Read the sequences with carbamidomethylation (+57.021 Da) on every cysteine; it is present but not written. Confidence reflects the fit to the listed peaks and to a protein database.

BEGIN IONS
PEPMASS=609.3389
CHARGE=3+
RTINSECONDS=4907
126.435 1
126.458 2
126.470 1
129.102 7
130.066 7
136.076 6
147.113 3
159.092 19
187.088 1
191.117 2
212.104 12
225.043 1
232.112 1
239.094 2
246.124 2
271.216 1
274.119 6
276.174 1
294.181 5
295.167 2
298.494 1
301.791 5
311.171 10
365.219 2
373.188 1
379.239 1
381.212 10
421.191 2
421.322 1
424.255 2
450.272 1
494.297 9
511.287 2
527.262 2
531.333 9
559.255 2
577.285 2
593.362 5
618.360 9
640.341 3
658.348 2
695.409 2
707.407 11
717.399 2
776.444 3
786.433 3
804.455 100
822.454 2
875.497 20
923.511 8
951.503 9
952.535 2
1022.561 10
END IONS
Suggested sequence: KVFGVSWFAPNVLSFK (confidence 0.99)
Modified residues: none | Cleavages seen: 11 of 15 | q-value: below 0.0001 | Protein: Nephrocystin 3-like N-terminal domain-containing protein (SMACR_04673, A0A8S8ZQF2) | Protein's organism: Sordaria macrospora | Neutral mass: 1824.995 Da
Peak labels: b7 = 804.455, y8 = 875.497, imm. W = 159.092, internal PN = 212.104, y6 = 707.407, y3 = 381.212, b9 = 1022.561, internal PNV = 311.171, b6 = 618.360, y4 = 494.297, b8 = 951.503, b5 = 531.333, a8 = 923.511, y1-H2O = 129.102, internal SW = 274.119, y5 = 593.362, y2 = 294.181, b7-H2O = 786.433, a7 = 776.444, y1 = 147.113, internal PNVL = 424.255, b12-NH3 2+ = 658.348, internal SW-CO = 246.124, internal PNVLS = 511.287, internal VSW = 373.188

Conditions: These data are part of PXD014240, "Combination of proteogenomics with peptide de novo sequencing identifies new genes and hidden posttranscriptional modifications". Species sampled: Sordaria macrospora. Sample conditions: strain: R19027 (wild type); genotype: wild type; genome: PRJNA391581; material: mycelium; time: 7 days; medium: BMM liquid medium; method: trypsin digestion, pH 8. enzyme=trypsin.